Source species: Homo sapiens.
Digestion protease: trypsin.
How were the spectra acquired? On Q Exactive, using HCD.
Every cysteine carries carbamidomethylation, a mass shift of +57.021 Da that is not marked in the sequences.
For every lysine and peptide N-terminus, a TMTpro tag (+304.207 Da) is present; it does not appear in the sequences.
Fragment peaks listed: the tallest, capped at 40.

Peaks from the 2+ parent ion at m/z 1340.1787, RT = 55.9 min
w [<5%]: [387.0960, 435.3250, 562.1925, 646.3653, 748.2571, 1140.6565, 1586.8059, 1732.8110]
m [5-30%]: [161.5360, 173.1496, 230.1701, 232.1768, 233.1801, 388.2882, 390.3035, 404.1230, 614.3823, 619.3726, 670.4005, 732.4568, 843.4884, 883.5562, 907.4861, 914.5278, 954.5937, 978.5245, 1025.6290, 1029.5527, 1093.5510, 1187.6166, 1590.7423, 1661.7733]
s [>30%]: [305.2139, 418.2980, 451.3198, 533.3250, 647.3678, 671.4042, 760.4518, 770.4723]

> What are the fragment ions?
y3 671.4042, b2 533.3250, y1 451.3198, y4 770.4723, b3 647.3678, b4 760.4518, b1 418.2980, cleaved tag 305.2139, a1 390.3035, b7-64 1029.5527, y2 614.3823, a4 732.4568, b5-64 843.4884, y5 883.5562, y7 1025.6290, b5 907.4861, a3 619.3726, b7 1093.5510, y6 954.5937, int(CQD) 404.1230, b6-64 914.5278, b12-64 1590.7423, b6 978.5245, b9-64 1187.6166, b13-64 1661.7733, y12 1586.8059, y8 1140.6565, b14-64 1732.8110

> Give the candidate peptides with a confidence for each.
IDNLM[Oxidation]ADGTCQDAAIVGYK
Match confidence: 0.99

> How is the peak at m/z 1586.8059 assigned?
m/z 1586.8059 corresponds to y12, i.e. the last 12 residues (GTCQDAAIVGYK), charge 1+.

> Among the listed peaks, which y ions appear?
y1, y2, y3, y4, y5, y6, y7, y8 and y12.

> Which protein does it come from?
Profilin-1 (PFN1, P07737), residues 8 to 26.